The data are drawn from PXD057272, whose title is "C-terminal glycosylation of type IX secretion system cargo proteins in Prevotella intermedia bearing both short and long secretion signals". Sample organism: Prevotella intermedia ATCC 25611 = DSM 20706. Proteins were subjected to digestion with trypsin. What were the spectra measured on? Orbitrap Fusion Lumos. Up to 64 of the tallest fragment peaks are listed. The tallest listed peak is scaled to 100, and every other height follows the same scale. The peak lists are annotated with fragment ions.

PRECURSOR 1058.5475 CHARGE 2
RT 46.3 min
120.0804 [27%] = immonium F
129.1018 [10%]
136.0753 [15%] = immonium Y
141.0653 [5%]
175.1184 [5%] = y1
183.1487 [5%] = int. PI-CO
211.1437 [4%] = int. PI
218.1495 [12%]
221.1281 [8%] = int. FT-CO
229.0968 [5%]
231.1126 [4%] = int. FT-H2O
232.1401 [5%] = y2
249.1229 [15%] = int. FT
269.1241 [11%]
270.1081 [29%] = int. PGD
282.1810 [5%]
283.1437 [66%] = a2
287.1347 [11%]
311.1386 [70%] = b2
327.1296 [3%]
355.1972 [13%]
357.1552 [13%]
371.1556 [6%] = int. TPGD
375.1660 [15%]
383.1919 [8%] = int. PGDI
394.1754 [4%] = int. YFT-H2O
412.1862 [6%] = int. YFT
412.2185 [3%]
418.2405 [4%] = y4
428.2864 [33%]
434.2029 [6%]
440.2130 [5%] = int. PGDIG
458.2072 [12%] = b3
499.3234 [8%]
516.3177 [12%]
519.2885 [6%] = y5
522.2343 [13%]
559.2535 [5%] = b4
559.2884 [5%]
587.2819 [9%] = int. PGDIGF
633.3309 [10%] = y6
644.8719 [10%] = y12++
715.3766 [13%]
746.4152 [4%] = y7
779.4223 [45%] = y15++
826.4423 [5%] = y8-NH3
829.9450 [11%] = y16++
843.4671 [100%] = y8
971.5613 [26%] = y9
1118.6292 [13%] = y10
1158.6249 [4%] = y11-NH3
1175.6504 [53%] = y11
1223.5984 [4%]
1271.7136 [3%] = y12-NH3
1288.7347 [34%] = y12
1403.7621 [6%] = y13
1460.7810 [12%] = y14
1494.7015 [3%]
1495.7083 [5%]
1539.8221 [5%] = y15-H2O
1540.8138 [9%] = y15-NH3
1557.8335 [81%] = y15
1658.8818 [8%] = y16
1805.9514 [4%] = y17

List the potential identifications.
FYFTPGDIGFKPINTSVGR, 99%

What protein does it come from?
Acyltransferase (CTI18_07255, A0A2G8IC95), residues 129 to 147; number of other genes with the same peptide: 3.